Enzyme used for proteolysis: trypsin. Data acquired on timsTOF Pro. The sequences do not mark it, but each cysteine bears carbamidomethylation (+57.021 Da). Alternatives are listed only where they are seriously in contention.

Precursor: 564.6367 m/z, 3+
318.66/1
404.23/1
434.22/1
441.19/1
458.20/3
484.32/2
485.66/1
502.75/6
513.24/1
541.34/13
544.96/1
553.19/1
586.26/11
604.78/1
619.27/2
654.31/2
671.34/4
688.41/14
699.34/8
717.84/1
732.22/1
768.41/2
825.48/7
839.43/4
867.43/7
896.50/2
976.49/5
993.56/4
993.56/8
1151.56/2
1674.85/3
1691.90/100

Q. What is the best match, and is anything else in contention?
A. RADDQLPAHFGVLPR
Est. probability: 0.99
Close rivals: none

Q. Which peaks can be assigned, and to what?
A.
434.22  b8^2
458.20  b4
484.32  y4
502.75  b9^2
541.34  y5
586.26  b5
671.34  a6
688.41  y6
699.34  b6
825.48  y7
839.43  a8
867.43  b8
896.50  y8
993.56  y9
1151.56  b10
1691.90  precursor

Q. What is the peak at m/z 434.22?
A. The identity of the m/z 434.22 peak is b8^2: the first 8 residues (RADDQLPA), charge 2+.